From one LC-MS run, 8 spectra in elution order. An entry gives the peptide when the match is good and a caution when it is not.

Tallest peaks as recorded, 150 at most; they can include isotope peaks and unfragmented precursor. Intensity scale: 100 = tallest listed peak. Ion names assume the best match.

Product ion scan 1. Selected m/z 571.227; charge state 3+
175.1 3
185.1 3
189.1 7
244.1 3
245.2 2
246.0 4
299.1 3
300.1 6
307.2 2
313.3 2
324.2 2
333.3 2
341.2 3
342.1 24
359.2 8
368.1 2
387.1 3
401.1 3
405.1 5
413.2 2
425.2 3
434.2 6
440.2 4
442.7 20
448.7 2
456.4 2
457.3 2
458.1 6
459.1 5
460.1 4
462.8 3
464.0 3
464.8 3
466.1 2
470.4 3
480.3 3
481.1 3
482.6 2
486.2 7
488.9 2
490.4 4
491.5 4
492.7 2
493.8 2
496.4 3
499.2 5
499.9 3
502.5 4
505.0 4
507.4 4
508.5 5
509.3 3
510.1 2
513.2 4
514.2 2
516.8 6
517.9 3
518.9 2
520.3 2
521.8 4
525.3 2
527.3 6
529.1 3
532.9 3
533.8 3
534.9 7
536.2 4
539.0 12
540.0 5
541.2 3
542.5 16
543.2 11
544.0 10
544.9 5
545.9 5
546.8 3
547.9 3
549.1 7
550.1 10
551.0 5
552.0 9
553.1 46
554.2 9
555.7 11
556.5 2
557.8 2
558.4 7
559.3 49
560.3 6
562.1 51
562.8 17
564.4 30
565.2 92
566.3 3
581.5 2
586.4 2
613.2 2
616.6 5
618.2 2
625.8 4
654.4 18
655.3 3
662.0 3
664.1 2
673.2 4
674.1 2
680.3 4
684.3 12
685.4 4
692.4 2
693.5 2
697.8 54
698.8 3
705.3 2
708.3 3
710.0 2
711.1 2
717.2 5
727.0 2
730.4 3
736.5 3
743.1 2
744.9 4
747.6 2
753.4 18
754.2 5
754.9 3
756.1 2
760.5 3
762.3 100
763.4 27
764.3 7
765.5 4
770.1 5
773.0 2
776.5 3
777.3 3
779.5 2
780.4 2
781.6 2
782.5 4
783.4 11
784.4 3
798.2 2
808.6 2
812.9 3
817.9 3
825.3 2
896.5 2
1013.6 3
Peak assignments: [(780.4, "y(6)"), (654.4, "y(11)(2+)"), (762.3, "y(13)(2+) +ES"), (542.5, "y(14)(3+) +T"), (189.1, "b(2) +ST"), (753.4, "y(13)-H2O(2+)"), (697.8, "y(12)(2+) or b(13)(2+)"), (565.2, "precursor-H2O(3+)")]
Rank 1: STESGDAFHGEQM[+15.9949]HY
Estimated confidence: confident
PTMs: oxidation on M13
Share of listed intensity explained: 28%
Bond coverage: 4 of 14

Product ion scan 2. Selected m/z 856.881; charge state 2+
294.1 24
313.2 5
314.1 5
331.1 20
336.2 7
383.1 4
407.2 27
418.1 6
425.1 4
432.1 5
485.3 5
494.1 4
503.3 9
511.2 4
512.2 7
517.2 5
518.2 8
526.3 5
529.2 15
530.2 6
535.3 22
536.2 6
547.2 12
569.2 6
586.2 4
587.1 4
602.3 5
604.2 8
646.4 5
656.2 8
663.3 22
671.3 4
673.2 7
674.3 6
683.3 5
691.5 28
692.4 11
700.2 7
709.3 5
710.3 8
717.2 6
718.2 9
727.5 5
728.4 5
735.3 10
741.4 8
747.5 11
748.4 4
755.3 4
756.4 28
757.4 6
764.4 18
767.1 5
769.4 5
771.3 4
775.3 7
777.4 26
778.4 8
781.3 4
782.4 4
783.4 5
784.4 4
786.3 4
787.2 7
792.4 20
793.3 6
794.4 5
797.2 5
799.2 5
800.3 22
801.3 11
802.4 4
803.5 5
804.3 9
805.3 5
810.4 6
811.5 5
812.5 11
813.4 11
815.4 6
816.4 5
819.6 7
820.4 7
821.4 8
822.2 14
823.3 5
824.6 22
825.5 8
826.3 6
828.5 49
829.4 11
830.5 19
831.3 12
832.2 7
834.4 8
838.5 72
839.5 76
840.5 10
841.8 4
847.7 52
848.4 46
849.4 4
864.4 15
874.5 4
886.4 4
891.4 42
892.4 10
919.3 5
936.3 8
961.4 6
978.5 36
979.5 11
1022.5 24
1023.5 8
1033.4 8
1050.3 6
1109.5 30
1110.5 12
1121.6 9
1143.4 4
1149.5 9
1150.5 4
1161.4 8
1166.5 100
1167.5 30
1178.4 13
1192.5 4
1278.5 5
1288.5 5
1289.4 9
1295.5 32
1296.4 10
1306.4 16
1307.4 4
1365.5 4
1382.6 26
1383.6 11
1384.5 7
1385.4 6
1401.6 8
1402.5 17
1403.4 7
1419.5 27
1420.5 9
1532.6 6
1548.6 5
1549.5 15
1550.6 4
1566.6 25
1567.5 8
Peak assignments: [(294.1, "y(2) +FK"), (407.2, "y(3) +L"), (535.3, "y(4) +Q"), (663.3, "y(5) +Q"), (777.4, "y(6) +N"), (864.4, "y(7) +S"), (978.5, "y(8) +N"), (1109.5, "y(9) +M"), (1166.5, "y(10) +G"), (1382.6, "y(12) +ES"), (331.1, "b(3) +NES"), (547.2, "b(5) +ES"), (604.2, "b(6) +G"), (936.3, "b(9) +MNS"), (1050.3, "b(10) +N"), (1178.4, "b(11) +Q"), (1306.4, "b(12) +Q"), (1419.5, "b(13) +L"), (1566.6, "b(14) +F"), (517.2, "y(4)-H2O"), (518.2, "y(4)-NH3"), (646.4, "y(5)-NH3"), (961.4, "y(8)-NH3"), (1149.5, "y(10)-NH3"), (314.1, "b(3)-NH3"), (529.2, "b(5)-H2O"), (586.2, "b(6)-H2O"), (587.1, "b(6)-NH3"), (717.2, "b(7)-H2O"), (718.2, "b(7)-NH3"), (919.3, "b(9)-NH3"), (1033.4, "b(10)-NH3"), (1161.4, "b(11)-NH3"), (1288.5, "b(12)-H2O"), (1289.4, "b(12)-NH3"), (1401.6, "b(13)-H2O"), (1402.5, "b(13)-NH3"), (1548.6, "b(14)-H2O"), (1549.5, "b(14)-NH3"), (432.1, "a(4)"), (735.3, "b(7) or y(13)(2+)"), (847.7, "precursor-H2O(2+)"), (536.2, "y(4) M+1"), (778.4, "y(6) M+1"), (979.5, "y(8) M+1"), (1110.5, "y(9) M+1"), (1150.5, "y(10)-NH3 M+1"), (1167.5, "y(10) M+1"), (1307.4, "b(12) M+1"), (1383.6, "y(12) M+1"), (1403.4, "b(13)-NH3 M+1"), (1420.5, "b(13) M+1"), (1550.6, "b(14)-NH3 M+1"), (1567.5, "b(14) M+1")]
Rank 1: NESESGMNSNQQLFK
Estimated confidence: possible
Alternatives: NESEGSMNSNQQLFK (unlikely)
These differ by one swap of neighbours.

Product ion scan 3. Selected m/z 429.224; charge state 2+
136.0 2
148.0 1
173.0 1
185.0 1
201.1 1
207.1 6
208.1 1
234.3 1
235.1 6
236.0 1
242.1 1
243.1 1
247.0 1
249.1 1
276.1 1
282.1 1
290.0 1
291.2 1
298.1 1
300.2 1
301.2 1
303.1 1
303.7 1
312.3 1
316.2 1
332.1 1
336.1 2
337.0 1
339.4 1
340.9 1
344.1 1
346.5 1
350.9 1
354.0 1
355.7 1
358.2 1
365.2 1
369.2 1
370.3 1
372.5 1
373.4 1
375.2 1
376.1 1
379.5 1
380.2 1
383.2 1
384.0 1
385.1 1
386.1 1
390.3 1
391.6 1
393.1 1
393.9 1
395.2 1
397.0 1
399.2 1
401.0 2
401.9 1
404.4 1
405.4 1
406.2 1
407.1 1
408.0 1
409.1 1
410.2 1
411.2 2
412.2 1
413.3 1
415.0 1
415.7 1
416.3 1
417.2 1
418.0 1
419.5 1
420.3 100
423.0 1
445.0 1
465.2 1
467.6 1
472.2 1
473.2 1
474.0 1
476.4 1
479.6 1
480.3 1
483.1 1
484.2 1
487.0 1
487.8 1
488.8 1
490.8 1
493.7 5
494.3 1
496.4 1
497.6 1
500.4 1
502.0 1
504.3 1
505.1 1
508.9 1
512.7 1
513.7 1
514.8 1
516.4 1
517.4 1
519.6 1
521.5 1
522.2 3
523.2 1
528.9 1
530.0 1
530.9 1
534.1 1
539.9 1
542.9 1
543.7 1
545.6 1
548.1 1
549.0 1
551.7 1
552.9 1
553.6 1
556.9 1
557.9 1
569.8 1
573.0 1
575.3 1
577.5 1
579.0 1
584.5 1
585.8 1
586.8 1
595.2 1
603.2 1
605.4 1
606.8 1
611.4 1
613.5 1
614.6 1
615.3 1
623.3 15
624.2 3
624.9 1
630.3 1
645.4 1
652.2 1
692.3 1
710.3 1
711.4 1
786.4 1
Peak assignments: [(522.2, "y(4)"), (623.3, "y(5) +T"), (235.1, "b(2) +AY"), (207.1, "a(2)"), (420.3, "precursor-H2O(2+)"), (523.2, "y(4) M+1"), (624.2, "y(5) M+1")]
Rank 1: AYTFKVE
Estimated confidence: likely
Alternatives: SFTLDFK (unlikely)
Another sequence also explains some of the peaks.

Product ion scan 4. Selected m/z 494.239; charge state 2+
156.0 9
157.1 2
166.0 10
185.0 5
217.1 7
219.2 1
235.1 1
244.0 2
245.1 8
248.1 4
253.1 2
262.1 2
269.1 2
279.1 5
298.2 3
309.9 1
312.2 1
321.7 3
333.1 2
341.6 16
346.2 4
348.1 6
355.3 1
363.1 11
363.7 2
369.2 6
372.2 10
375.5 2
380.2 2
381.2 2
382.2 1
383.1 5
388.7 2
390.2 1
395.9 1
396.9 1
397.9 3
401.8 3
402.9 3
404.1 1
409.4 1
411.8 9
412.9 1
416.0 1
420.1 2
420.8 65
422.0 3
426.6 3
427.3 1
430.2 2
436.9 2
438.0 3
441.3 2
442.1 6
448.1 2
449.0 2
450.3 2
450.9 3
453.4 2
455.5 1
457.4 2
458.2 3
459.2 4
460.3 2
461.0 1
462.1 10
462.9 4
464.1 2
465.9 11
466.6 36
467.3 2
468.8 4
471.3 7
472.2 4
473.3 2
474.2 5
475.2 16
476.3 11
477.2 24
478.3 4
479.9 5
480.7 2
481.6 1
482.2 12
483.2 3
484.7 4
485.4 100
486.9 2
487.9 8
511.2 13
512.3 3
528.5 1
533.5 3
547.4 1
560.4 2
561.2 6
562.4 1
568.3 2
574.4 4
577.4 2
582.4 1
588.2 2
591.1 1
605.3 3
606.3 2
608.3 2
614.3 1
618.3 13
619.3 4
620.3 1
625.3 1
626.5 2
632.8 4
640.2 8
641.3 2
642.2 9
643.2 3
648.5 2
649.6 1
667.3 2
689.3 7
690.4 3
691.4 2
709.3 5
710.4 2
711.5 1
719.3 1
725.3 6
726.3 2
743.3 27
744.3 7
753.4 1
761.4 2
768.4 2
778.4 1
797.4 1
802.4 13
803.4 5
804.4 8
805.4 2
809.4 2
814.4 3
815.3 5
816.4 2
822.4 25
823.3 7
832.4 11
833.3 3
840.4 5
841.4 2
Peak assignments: [(156.0, "y(1) +H"), (383.1, "y(3) +NL"), (482.2, "y(4) +V"), (642.2, "y(5) +C[+57.0215]"), (743.3, "y(6) +T"), (372.2, "y(6)(2+)"), (840.4, "y(7) +P"), (420.8, "y(7)(2+)"), (245.1, "b(2) +FP"), (346.2, "b(3) +T"), (605.3, "b(5) +C[+57.0215]V"), (832.4, "b(7) +NL"), (725.3, "y(6)-H2O"), (822.4, "y(7)-H2O"), (411.8, "y(7)-H2O(2+)"), (814.4, "b(7)-H2O"), (815.3, "b(7)-NH3"), (217.1, "a(2)"), (485.4, "precursor-H2O(2+)"), (483.2, "y(4) M+1"), (643.2, "y(5) M+1"), (744.3, "y(6) M+1"), (816.4, "b(7)-NH3 M+1"), (833.3, "b(7) M+1"), (841.4, "y(7) M+1")]
Rank 1: FPTC[+57.0215]VNLH
Estimated confidence: confident
PTMs: carbamidomethylation on C4
Share of listed intensity explained: 41%
Bond coverage: 6 of 7

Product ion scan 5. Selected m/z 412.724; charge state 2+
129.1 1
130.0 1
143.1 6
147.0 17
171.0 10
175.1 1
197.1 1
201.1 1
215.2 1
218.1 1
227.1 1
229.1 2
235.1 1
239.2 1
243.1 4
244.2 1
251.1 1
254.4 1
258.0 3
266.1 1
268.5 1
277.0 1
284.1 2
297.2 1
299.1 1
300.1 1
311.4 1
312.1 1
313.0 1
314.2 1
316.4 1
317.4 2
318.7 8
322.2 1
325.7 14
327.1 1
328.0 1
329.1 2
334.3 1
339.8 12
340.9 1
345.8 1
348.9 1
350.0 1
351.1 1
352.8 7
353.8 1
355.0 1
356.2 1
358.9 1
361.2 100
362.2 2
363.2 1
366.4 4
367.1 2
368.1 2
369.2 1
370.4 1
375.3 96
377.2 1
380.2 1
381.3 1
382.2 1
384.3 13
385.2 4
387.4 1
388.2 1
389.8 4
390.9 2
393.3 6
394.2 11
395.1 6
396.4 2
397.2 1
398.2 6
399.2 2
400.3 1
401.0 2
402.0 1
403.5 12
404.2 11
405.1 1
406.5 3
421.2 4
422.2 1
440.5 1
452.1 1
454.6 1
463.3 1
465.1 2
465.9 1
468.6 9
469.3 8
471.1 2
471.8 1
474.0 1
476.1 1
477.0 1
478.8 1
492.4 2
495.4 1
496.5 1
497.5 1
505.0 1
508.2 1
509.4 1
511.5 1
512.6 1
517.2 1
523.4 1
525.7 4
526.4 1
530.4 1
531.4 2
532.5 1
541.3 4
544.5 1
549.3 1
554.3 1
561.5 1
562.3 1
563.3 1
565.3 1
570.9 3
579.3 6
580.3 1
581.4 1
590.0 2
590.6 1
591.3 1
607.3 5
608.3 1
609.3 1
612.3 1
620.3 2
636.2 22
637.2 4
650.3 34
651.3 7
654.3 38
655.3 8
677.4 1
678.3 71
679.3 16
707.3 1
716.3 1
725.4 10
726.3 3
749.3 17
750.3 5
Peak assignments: [(147.0, "y(2) +AG"), (404.2, "y(4) +WA"), (541.3, "y(5) +H"), (654.3, "y(6) +L"), (725.4, "y(7) +A"), (171.0, "b(2) +VA"), (284.1, "b(3) +L"), (421.2, "b(4) +H"), (607.3, "b(5) +W"), (678.3, "b(6) +A"), (339.8, "b(6)(2+)"), (749.3, "b(7) +A"), (375.3, "b(7)(2+)"), (636.2, "y(6)-H2O"), (143.1, "a(2)"), (579.3, "a(5)"), (650.3, "a(6)"), (403.5, "precursor-H2O(2+)"), (405.1, "y(4) M+1"), (422.2, "b(4) M+1"), (608.3, "b(5) M+1"), (637.2, "y(6)-H2O M+1"), (655.3, "y(6) M+1"), (679.3, "b(6) M+1"), (726.3, "y(7) M+1"), (750.3, "b(7) M+1")]
Rank 1: VALHWAAG
Estimated confidence: confident
PTMs: none
Share of listed intensity explained: 55%
Bond coverage: 7 of 7

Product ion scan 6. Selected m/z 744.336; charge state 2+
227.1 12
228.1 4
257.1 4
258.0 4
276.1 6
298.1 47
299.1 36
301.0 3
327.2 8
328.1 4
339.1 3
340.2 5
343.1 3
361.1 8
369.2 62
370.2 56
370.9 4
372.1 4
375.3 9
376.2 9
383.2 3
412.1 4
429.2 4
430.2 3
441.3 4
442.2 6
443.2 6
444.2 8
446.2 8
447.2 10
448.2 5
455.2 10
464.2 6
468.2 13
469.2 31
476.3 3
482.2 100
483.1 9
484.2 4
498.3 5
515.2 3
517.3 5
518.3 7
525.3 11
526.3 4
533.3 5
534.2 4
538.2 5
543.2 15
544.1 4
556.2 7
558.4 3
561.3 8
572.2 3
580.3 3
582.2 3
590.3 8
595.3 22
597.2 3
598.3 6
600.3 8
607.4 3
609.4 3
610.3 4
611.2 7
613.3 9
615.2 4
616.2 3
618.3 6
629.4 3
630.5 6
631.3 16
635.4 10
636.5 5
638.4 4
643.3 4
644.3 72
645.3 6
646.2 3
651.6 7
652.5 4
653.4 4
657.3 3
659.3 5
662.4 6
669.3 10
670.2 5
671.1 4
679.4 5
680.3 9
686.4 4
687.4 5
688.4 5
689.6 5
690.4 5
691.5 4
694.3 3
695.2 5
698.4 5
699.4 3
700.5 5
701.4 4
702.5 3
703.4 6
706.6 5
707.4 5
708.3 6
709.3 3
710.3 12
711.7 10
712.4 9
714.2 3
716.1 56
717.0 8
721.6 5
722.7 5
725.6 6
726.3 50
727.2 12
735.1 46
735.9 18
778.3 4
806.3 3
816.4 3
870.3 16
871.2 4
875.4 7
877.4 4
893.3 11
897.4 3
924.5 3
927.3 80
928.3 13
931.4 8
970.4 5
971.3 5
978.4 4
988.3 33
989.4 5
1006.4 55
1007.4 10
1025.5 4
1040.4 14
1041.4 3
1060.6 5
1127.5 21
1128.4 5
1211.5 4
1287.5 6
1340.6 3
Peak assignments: [(257.1, "y(2) +TH"), (482.2, "y(4) +PQ"), (595.3, "y(5) +L"), (710.3, "y(6) +D"), (870.3, "y(7) +C[+57.0215]"), (927.3, "y(8) +G"), (1040.4, "y(9) +L"), (1127.5, "y(10) +S"), (1287.5, "y(11) +C[+57.0215]"), (644.3, "y(11)(2+)"), (361.1, "b(3) +SIC[+57.0215]"), (618.3, "b(6) +SLG"), (778.3, "b(7) +C[+57.0215]"), (893.3, "b(8) +D"), (1006.4, "b(9) +L"), (455.2, "y(8)-H2O(2+)"), (635.4, "y(11)-H2O(2+)"), (343.1, "b(3)-H2O"), (543.2, "b(5)-H2O"), (988.3, "b(9)-H2O"), (533.3, "a(5)"), (590.3, "a(6)"), (735.1, "precursor-H2O(2+)"), (483.1, "y(4) M+1"), (544.1, "b(5)-H2O M+1"), (871.2, "y(7) M+1"), (928.3, "y(8) M+1"), (989.4, "b(9)-H2O M+1"), (1007.4, "b(9) M+1"), (1041.4, "y(9) M+1"), (1128.4, "y(10) M+1")]
Rank 1: SIC[+57.0215]SLGC[+57.0215]DLPQTH
Estimated confidence: confident
PTMs: carbamidomethylation on C3 and carbamidomethylation on C7
Share of listed intensity explained: 39%
Bond coverage: 9 of 12

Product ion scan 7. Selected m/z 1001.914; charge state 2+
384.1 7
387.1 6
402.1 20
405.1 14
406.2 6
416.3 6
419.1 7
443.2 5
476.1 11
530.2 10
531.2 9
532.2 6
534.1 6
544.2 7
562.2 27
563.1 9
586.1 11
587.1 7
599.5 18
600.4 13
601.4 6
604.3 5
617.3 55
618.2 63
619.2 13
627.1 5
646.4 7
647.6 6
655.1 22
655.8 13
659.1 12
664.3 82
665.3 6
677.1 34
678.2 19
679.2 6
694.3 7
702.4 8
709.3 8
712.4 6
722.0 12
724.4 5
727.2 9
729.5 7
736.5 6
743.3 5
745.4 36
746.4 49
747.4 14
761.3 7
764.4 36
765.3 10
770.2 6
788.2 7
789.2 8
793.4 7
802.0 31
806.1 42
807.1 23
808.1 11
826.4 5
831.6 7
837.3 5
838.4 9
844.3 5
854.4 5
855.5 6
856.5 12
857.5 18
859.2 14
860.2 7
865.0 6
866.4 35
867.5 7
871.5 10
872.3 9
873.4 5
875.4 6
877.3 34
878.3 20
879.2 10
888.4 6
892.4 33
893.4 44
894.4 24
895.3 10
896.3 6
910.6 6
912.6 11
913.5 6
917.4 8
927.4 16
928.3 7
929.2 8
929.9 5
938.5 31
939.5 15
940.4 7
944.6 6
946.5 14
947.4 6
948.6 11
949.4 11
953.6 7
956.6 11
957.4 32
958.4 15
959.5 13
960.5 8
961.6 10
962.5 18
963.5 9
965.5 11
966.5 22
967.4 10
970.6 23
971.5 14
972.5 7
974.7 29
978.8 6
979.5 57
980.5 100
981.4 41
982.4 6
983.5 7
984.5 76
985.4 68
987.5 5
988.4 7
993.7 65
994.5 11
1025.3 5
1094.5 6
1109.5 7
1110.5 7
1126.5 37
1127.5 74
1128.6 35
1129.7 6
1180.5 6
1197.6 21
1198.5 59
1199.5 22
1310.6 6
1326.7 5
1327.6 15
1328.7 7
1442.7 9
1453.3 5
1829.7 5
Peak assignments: [(416.3, "y(3) +LQR"), (530.2, "y(4) +N"), (617.3, "y(5) +S"), (745.4, "y(6) +K"), (892.4, "y(7) +F"), (979.5, "y(8) +S"), (1126.5, "y(9) +F"), (1197.6, "y(10) +A"), (599.5, "y(10)(2+)"), (1326.7, "y(11) +E"), (664.3, "y(11)(2+)"), (402.1, "b(3) +C[+39.9949]EE"), (562.2, "b(4) +C[+57.0215]"), (677.1, "b(5) +D"), (806.1, "b(6) +E"), (877.3, "b(7) +A"), (875.4, "y(7)-NH3"), (1109.5, "y(9)-NH3"), (1180.5, "y(10)-NH3"), (384.1, "b(3)-H2O"), (659.1, "b(5)-H2O"), (788.2, "b(6)-H2O"), (859.2, "b(7)-H2O"), (534.1, "a(4)"), (993.7, "precursor-NH3(2+)"), (563.1, "b(4) M+1"), (678.2, "b(5) M+1"), (807.1, "b(6) M+1"), (878.3, "b(7) M+1")]
Rank 1: C[+39.9949]EEC[+57.0215]DEAFSFKSNLQR
Estimated confidence: likely

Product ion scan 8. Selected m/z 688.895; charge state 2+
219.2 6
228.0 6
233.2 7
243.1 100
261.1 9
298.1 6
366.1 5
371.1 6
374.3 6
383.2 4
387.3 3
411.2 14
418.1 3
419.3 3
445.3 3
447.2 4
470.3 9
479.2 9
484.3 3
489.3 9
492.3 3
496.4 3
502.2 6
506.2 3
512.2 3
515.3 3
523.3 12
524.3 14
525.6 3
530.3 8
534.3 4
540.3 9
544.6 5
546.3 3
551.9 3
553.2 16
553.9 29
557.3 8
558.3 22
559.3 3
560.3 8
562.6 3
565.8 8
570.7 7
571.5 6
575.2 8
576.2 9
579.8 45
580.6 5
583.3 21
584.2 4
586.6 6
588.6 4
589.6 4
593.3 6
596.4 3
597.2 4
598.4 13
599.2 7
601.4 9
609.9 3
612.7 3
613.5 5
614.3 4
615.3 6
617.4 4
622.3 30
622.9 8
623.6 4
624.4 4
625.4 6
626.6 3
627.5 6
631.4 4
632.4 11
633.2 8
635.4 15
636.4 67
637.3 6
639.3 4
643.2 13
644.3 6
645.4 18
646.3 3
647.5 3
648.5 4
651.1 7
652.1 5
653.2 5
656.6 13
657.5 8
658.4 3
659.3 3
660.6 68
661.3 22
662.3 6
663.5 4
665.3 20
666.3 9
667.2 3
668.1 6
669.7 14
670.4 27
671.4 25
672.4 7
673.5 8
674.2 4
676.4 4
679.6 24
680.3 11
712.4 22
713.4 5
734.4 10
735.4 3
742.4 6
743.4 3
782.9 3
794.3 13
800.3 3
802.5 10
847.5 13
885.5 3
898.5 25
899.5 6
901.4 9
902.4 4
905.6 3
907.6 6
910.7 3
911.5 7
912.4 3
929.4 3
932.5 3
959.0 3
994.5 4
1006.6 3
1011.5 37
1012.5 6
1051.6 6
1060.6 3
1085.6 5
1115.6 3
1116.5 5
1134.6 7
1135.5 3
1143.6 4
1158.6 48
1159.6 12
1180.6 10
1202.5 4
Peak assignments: [(219.2, "y(2) +IS"), (366.1, "y(3) +F"), (479.2, "y(4) +L"), (665.3, "y(5) +W"), (794.3, "y(6) +E"), (1006.6, "y(8) +VL"), (1134.6, "y(9) +K"), (632.4, "y(10)(2+) +E"), (243.1, "b(2) +IE"), (371.1, "b(3) +K"), (470.3, "b(4) +V"), (583.3, "b(5) +L"), (712.4, "b(6) +E"), (898.5, "b(7) +W"), (1011.5, "b(8) +L"), (1158.6, "b(9) +F"), (579.8, "b(9)(2+)"), (636.4, "b(10)(2+) +I"), (994.5, "b(8)-NH3"), (584.2, "b(5) M+1"), (666.3, "y(5) M+1"), (713.4, "b(6) M+1"), (899.5, "b(7) M+1"), (1012.5, "b(8) M+1"), (1135.5, "y(9) M+1"), (1159.6, "b(9) M+1")]
Rank 1: IEKVLEWLFIS
Estimated confidence: confident
PTMs: none
Share of listed intensity explained: 35%
Bond coverage: 10 of 10

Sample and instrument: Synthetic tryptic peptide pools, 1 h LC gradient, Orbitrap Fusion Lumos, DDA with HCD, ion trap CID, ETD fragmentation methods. Sample details: run type: standard; material: synthetic tryptic peptide pool. The method of fragmentation was CID. The fragment scans are low resolution (about ±0.5 m/z). Source: synthetic peptides.